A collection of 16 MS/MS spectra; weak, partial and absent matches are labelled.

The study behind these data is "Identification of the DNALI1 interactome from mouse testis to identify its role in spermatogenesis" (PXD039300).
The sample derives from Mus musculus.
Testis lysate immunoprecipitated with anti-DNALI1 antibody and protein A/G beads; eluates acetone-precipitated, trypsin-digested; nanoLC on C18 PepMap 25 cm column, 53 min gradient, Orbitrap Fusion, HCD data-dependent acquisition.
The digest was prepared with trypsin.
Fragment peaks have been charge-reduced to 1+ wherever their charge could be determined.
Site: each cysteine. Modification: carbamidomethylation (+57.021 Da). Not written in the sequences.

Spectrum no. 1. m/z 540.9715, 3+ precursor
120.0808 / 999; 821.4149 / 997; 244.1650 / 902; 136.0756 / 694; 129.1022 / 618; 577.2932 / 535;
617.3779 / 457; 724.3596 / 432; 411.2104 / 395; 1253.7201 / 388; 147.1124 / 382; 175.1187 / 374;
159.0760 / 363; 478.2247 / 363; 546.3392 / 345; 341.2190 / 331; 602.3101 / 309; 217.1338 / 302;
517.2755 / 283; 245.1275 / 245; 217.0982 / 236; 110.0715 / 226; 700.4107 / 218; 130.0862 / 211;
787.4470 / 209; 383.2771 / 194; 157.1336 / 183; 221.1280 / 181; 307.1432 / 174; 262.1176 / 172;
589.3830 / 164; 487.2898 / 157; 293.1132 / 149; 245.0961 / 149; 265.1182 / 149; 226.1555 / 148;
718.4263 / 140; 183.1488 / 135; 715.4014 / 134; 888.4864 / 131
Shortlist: no reliable match

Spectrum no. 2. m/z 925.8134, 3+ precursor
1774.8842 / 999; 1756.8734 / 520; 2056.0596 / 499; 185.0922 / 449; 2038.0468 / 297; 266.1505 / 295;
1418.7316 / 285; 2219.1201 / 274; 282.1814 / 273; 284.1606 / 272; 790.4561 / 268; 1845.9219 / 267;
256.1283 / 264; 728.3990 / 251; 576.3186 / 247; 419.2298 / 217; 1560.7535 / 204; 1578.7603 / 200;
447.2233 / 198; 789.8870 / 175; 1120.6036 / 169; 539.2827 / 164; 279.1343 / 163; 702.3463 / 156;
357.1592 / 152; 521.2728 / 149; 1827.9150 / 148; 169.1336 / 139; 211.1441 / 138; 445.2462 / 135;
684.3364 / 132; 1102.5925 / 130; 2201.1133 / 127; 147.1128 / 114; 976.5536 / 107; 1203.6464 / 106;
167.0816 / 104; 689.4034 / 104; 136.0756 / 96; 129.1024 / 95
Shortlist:
1. TTAPSVYPLAPVCGGTT(-h2o)GSSVTLGCLVK 25%
2. TTAPSVYPLAPVCGGTTGS(-h2o)SVTLGCLVK 10%
3. something unlisted 65%
Positional isomers that this scan does not fully resolve.
Peak labels under the best match: y1-H2O+ 129.1024, Y immonium 136.0756, y1+ 147.1128, b2-H2O+ 185.0922, int(PL) 211.1441, b3-H2O+ 256.1283, int(PSV-H2O) 266.1505, int(PLA) 282.1814, int(PSV) 284.1606, int(PVC) 357.1592, int(YPLA) 445.2462, int(PSVY) 447.2233, b6-H2O+ 539.2827, y5+ 576.3186, y6+ 689.4034, b7-H2O+ 702.3463, y16++ 789.8870, y7+ 790.4561, y9+ 976.5536, y11-H2O+ 1102.5925, y11+ 1120.6036, y12+ 1203.6464, y15+ 1418.7316, y16-H2O+ 1560.7535, y16+ 1578.7603, y18-H2O+ 1756.8734, y18+ 1774.8842, y19-H2O+ 1827.9150, y19+ 1845.9219, y21-H2O+ 2038.0468, y21+ 2056.0596, y22-H2O+ 2201.1133, y22+ 2219.1201

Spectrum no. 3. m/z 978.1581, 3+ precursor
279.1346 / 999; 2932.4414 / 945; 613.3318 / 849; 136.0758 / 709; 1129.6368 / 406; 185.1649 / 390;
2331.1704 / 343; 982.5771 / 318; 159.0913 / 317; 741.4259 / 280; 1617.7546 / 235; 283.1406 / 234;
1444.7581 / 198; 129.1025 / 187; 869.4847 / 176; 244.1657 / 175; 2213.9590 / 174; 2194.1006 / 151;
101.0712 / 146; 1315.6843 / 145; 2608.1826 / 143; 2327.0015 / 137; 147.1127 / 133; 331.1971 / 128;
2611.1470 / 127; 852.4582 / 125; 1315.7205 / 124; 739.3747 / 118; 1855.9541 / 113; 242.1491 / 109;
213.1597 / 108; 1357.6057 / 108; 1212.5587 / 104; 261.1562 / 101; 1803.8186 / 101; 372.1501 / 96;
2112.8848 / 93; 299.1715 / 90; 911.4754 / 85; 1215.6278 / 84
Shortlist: not identified

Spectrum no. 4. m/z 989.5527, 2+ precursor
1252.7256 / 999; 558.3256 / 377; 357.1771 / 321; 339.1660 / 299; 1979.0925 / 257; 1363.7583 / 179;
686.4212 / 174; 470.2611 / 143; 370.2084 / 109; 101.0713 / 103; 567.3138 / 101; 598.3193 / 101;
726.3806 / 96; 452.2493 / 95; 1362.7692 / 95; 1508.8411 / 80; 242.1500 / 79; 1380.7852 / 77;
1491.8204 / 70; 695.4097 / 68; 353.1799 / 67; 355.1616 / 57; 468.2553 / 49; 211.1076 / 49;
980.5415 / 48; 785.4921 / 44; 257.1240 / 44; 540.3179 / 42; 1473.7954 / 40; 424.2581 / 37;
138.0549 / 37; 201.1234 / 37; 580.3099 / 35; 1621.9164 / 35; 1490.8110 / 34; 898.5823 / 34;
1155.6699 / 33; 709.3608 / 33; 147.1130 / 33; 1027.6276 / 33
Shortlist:
1. Q(deam)VQLQQPGAELVKPGASVK 98%
Peak labels: Q immonium 101.0713, y1+ 147.1130, a2+ 201.1234, b2-H2O+ 211.1076, int(QL) 242.1500, int(QQ) 257.1240, b3-H2O+ 339.1660, int(PGAE) 355.1616, b3+ 357.1771, int(QLQ) 370.2084, b4-H2O+ 452.2493, b4+ 470.2611, y6-H2O+ 540.3179, y6+ 558.3256, int(PGAELV) 567.3138, b5-H2O+ 580.3099, b5+ 598.3193, y7+ 686.4212, b6-NH3+ 709.3608, b6+ 726.3806, y8+ 785.4921, y9+ 898.5823, p-H2O++ 980.5415, y10+ 1027.6276, y12+ 1155.6699, y13+ 1252.7256, y14-H2O+ 1362.7692, y14-NH3+ 1363.7583, y14+ 1380.7852, y15-NH3+ 1491.8204, y15+ 1508.8411, y16+ 1621.9164

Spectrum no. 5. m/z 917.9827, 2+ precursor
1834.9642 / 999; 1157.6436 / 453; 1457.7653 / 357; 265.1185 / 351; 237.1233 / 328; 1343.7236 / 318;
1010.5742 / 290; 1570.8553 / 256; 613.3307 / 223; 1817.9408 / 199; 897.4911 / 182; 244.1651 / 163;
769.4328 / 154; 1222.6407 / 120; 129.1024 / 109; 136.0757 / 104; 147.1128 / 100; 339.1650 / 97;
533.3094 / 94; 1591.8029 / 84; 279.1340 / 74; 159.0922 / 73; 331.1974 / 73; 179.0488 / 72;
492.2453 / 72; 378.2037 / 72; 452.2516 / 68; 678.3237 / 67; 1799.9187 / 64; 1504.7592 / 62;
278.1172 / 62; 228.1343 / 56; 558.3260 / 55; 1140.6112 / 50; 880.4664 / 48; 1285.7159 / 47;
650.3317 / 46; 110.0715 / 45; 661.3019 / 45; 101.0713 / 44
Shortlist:
1. TYLNWFLQRPGQSPK 75%
2. something unlisted 25%
Peak labels: Q immonium 101.0713, y1-H2O+ 129.1024, Y immonium 136.0757, y1+ 147.1128, W immonium 159.0922, int(LN) 228.1343, a2+ 237.1233, y2+ 244.1651, b2+ 265.1185, y3+ 331.1974, b3+ 378.2037, b4+ 492.2453, y6+ 613.3307, a5+ 650.3317, b5-NH3+ 661.3019, b5+ 678.3237, y7+ 769.4328, y8-NH3+ 880.4664, y8+ 897.4911, y9+ 1010.5742, y10-NH3+ 1140.6112, y10+ 1157.6436, b9+ 1222.6407, y11+ 1343.7236, y12+ 1457.7653, b12+ 1504.7592, y13+ 1570.8553, b13+ 1591.8029, p+ 1834.9642

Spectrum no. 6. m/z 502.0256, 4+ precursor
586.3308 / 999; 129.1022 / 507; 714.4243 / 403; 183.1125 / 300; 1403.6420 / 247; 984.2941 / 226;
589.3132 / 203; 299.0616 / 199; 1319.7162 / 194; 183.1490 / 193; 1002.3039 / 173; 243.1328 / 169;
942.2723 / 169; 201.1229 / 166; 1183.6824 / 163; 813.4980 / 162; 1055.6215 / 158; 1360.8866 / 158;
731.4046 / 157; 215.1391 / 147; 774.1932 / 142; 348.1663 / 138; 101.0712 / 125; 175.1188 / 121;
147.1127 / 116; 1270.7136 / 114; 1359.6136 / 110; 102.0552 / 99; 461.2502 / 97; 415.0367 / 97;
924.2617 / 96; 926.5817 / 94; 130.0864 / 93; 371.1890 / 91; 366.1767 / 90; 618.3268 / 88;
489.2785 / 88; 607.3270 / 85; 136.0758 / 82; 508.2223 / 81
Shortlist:
1. QAYLQQSGAELVRPGASVK with an M+3 precursor 90%
Peak labels: a1+ 101.0712, E immonium 102.0552, y1-H2O+ 129.1022, y1-NH3+ 130.0864, Y immonium 136.0758, y1+ 147.1127, y7+ 714.4243, y8+ 813.4980, y9+ 926.5817, y10+ 1055.6215, y12+ 1183.6824, y13+ 1270.7136

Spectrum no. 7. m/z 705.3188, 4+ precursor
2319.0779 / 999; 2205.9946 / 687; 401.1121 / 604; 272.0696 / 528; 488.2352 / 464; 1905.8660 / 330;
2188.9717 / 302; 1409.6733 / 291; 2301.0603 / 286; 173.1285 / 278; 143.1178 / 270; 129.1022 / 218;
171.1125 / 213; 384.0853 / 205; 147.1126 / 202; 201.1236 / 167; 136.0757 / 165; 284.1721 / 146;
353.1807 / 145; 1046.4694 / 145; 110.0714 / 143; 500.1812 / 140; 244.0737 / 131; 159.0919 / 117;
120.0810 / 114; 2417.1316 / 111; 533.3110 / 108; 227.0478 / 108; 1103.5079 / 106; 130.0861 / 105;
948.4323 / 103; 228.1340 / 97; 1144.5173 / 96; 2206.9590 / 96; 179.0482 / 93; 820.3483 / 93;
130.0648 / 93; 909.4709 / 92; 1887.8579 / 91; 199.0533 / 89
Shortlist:
1. CQ(-nh3)EVINWLDRNQMAEKDEYEHK 40%
2. something unlisted 60%
Peak labels: H immonium 110.0714, y1-H2O+ 129.1022, y1-NH3+ 130.0861, Y immonium 136.0757, y1+ 147.1126, W immonium 159.0919, int(IN) 228.1340, a2+ 244.0737, b2+ 272.0696, y2+ 284.1721, b3-NH3+ 384.0853, b3+ 401.1121, b4+ 500.1812, y6+ 820.3483, y7+ 948.4323, y16++ 1046.4694, y17++ 1103.5079, y15-H2O+ 1887.8579, y15+ 1905.8660, y17-NH3+ 2188.9717, y17+ 2205.9946, y18-H2O+ 2301.0603, y18+ 2319.0779

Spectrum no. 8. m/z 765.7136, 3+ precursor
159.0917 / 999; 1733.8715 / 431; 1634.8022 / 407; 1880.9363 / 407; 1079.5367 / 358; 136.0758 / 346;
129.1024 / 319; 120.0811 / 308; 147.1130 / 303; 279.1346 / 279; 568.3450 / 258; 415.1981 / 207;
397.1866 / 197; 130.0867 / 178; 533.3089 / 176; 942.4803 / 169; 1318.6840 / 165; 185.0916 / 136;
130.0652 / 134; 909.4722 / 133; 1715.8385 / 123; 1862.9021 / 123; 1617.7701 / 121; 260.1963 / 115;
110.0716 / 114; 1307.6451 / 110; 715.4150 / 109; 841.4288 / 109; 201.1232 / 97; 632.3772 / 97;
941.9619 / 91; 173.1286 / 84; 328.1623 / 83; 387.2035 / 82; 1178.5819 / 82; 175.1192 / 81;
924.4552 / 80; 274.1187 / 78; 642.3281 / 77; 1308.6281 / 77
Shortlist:
1. IS(fo)WFVNNVEVHTAQTQTHR 30%
2. (fo)-ISWFVNNVEVHTAQTQTHR 30%
3. something unlisted 40%
Positional isomers that this scan does not fully resolve.
Peak labels under the best match: H immonium 110.0716, F immonium 120.0811, W immonium 159.0917, y1+ 175.1192, a2+ 201.1232, int(VNN) 328.1623, a3+ 387.2035, b3-H2O+ 397.1866, b3+ 415.1981, y5+ 642.3281, y7+ 841.4288, b16++ 941.9619, y8+ 942.4803, y9+ 1079.5367, y11+ 1307.6451, y14-NH3+ 1617.7701, y14+ 1634.8022, y15+ 1733.8715, y16+ 1880.9363

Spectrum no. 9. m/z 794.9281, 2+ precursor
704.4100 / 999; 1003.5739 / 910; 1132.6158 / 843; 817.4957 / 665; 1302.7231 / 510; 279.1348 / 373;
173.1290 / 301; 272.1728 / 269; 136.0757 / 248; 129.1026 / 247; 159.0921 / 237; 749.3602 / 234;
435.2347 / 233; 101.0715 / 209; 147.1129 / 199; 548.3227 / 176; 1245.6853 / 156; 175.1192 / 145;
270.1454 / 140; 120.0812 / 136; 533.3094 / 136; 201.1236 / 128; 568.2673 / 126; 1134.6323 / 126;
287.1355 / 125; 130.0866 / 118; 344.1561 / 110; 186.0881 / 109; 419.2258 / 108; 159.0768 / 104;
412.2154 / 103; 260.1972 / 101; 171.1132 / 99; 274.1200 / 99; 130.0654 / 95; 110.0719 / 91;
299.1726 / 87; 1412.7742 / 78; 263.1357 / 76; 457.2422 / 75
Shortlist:
1. TGQGLEWIGVIYPR 75%
2. something unlisted 25%
Peak labels: Q immonium 101.0715, Y immonium 136.0757, b2+ 159.0768, W immonium 159.0921, int(GL) 171.1132, y1+ 175.1192, int(GQ) 186.0881, y2+ 272.1728, b3+ 287.1355, int(QGL) 299.1726, b4+ 344.1561, y3+ 435.2347, b5+ 457.2422, y4+ 548.3227, y6+ 704.4100, y7+ 817.4957, y8+ 1003.5739, y9+ 1132.6158, y11+ 1302.7231, y12-H2O+ 1412.7742

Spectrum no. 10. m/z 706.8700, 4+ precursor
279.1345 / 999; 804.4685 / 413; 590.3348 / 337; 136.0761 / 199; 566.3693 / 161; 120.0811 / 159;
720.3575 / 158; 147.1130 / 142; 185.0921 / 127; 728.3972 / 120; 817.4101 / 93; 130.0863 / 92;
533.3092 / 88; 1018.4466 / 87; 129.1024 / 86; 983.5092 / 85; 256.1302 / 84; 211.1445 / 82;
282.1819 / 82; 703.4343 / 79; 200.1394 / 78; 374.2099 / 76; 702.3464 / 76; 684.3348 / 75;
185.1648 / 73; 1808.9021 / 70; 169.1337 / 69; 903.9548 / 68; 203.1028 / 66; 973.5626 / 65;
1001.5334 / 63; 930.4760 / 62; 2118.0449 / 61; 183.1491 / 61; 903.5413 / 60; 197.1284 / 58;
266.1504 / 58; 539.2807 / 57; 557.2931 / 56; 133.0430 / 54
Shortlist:
1. TTAPSVYPLVPVCGGTTGSSVTLGCLVK with an M+3 precursor 35%
2. TTAPSVYPLVPGCSGTSGSLVTLGCLVK with an M+3 precursor 25%
3. something unlisted 40%
The evidence is split between these peptides.
Peak labels under the best match: y1-H2O+ 129.1024, y1-NH3+ 130.0863, C(cam) immonium 133.0430, Y immonium 136.0761, y1+ 147.1130, b2-H2O+ 185.0921, b2+ 203.1028, b3-H2O+ 256.1302, int(YPL) 374.2099, b6-H2O+ 539.2807, b6+ 557.2931, b7-H2O+ 702.3464, b7+ 720.3575, b8+ 817.4101

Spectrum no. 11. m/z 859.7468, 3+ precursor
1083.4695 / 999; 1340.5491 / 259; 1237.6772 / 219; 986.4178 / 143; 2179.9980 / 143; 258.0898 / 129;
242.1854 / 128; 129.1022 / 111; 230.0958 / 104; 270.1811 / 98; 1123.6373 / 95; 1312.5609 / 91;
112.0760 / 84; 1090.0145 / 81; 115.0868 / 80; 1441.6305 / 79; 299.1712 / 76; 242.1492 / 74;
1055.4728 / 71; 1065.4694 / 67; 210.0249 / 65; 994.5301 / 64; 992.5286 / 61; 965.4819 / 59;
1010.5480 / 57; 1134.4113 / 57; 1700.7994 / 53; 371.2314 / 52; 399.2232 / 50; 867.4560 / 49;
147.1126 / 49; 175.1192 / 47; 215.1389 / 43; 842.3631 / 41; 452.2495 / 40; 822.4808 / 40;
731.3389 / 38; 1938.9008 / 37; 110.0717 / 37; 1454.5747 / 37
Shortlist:
1. KLEPSGPISTINPCPPCK(fo)ECHK 35%
2. something unlisted 65%
Peak labels: H immonium 110.0717, y1-H2O+ 129.1022, y1+ 147.1126, int(TI) 215.1389, int(PC-CO) 230.0958, b2+ 242.1854, int(PC) 258.0898, b3+ 371.2314, int(PIST) 399.2232, int(PSGPI) 452.2495, b8+ 822.4808, y7+ 986.4178, b10-H2O+ 992.5286, b10+ 1010.5480, y18++ 1055.4728, y8-H2O+ 1065.4694, y8+ 1083.4695, b11+ 1123.6373, b12+ 1237.6772, y10+ 1340.5491, y11+ 1454.5747

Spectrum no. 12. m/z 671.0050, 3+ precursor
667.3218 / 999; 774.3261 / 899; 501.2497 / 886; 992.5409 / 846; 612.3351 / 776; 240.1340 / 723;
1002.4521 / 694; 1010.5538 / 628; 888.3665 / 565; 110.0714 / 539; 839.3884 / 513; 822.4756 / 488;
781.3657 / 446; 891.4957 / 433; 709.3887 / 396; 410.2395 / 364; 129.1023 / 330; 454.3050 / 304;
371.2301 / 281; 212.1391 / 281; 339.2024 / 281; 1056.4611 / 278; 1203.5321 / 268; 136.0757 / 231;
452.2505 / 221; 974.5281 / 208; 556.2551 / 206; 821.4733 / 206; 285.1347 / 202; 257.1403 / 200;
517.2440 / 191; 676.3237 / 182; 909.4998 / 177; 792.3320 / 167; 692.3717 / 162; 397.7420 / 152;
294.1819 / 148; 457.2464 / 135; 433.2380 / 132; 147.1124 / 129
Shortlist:
1. KLEPSGPISTINP(ox)CPPCK 45%
2. KLEPSGPISTINPCP(ox)PCK 15%
3. KLEPSGPISTINPCPP(ox)CK 15%
4. something unlisted 25%
Positional isomers that this scan does not fully resolve.
Peak labels under the best match: y1-H2O+ 129.1023, y1+ 147.1124, b3+ 371.2301, int(PSGPI) 452.2505, y4+ 501.2497, b6+ 612.3351, b7-NH3+ 692.3717, b7+ 709.3887, y6+ 774.3261, b8+ 822.4756, y7+ 888.3665, b9-H2O+ 891.4957, b9+ 909.4998, b10-H2O+ 992.5409, b10+ 1010.5538

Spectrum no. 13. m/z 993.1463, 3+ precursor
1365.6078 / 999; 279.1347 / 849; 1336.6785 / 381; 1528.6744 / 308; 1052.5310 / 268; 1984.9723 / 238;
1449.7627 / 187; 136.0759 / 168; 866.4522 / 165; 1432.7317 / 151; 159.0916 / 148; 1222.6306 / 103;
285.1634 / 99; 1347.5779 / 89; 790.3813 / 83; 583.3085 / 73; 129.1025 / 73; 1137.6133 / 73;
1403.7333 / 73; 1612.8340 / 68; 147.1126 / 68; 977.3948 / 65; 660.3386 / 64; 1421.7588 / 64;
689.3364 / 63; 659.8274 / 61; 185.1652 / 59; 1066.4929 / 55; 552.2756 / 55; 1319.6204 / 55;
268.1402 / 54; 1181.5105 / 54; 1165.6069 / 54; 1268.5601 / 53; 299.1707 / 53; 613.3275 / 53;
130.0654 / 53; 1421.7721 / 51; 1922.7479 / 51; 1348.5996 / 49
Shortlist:
1. QRPGQGLEWIGNIYPSDFETHYNQK 75%
2. something unlisted 25%
Peak labels: y1-H2O+ 129.1025, Y immonium 136.0759, y1+ 147.1126, W immonium 159.0916, b2-NH3+ 268.1402, b2+ 285.1634, int(QGL) 299.1707, y4+ 552.2756, b10++ 583.3085, b12-H2O++ 659.8274, b12-NH3++ 660.3386, y5+ 689.3364, y6+ 790.3813, b8+ 866.4522, b9+ 1052.5310, y8+ 1066.4929, a10+ 1137.6133, b10+ 1165.6069, y9+ 1181.5105, b11+ 1222.6306, y10+ 1268.5601, b12+ 1336.6785, y11-H2O+ 1347.5779, y11-NH3+ 1348.5996, y11+ 1365.6078, a13+ 1421.7588, b13-NH3+ 1432.7317, b13+ 1449.7627, y12+ 1528.6744, b14+ 1612.8340

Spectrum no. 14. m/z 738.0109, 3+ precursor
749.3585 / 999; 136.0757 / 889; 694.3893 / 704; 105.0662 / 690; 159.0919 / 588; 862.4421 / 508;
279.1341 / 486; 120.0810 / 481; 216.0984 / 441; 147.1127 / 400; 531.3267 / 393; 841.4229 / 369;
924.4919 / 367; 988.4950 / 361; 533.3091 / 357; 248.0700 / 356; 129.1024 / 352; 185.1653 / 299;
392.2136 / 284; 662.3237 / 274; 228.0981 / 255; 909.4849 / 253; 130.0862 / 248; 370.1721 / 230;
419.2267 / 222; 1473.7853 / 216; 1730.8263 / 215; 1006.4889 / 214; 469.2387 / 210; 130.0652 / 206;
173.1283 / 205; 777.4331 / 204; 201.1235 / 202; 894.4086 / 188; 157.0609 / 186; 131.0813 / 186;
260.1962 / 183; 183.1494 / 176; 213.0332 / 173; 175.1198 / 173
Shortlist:
1. NTATVLDSDGSYFM(ox)YSK(fo)LR 40%
2. something unlisted 60%
Peak labels: F immonium 120.0810, Y immonium 136.0757, y1+ 175.1198, b2+ 216.0984, b4-H2O+ 370.1721, b5-H2O+ 469.2387, y4+ 531.3267, y5+ 694.3893, y6+ 841.4229, y7-CH4SO+ 924.4919, y7+ 988.4950

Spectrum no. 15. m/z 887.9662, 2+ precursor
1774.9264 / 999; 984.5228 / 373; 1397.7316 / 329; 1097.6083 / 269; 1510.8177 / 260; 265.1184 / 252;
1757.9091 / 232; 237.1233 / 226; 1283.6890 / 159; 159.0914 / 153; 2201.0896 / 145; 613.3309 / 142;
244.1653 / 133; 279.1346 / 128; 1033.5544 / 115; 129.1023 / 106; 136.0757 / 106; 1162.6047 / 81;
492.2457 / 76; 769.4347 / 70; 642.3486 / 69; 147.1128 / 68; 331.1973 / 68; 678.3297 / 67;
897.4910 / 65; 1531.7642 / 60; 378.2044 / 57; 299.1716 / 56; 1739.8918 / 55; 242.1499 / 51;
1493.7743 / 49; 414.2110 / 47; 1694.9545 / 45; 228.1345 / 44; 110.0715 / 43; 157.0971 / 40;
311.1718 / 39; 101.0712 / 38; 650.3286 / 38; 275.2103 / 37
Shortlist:
1. TYLNWLSQRPGQSPK 75%
2. something unlisted 25%
Peak labels: Q immonium 101.0712, y1-H2O+ 129.1023, Y immonium 136.0757, y1+ 147.1128, W immonium 159.0914, int(LN) 228.1345, a2+ 237.1233, y2+ 244.1653, b2+ 265.1184, y3+ 331.1973, b3+ 378.2044, int(LNW) 414.2110, b4+ 492.2457, y6+ 613.3309, y11++ 642.3486, b11-NH3++ 650.3286, b5+ 678.3297, y7+ 769.4347, y8+ 897.4910, y9+ 984.5228, y10+ 1097.6083, b9+ 1162.6047, y11+ 1283.6890, y12+ 1397.7316, y13-NH3+ 1493.7743, y13+ 1510.8177, b13+ 1531.7642, p+ 1774.9264

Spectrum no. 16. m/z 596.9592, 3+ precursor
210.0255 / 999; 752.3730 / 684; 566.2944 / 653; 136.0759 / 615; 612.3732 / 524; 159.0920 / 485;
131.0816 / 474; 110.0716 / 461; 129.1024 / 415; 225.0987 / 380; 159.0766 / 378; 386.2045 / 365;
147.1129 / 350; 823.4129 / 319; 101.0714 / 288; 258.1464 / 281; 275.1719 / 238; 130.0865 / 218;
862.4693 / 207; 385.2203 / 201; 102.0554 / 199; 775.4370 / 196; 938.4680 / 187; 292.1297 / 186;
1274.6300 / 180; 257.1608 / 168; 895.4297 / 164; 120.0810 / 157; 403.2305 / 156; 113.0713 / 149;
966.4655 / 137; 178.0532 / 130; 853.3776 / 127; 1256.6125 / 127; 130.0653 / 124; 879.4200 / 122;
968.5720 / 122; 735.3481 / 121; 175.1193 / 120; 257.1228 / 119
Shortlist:
1. ASENIHSNLAWYQQK 75%
2. something unlisted 25%
Peak labels: Q immonium 101.0714, E immonium 102.0554, H immonium 110.0716, y1-H2O+ 129.1024, y1-NH3+ 130.0865, a2+ 131.0816, Y immonium 136.0759, y1+ 147.1129, b2+ 159.0766, W immonium 159.0920, int(HS) 225.0987, int(QQ) 257.1228, y2-H2O+ 257.1608, y2-NH3+ 258.1464, y2+ 275.1719, int(YQ) 292.1297, y3-H2O+ 385.2203, y3-NH3+ 386.2045, y3+ 403.2305, y4+ 566.2944, y5-NH3+ 735.3481, y5+ 752.3730, y6+ 823.4129, b8+ 853.3776, a9+ 938.4680, b9+ 966.4655, y10-H2O+ 1256.6125, y10+ 1274.6300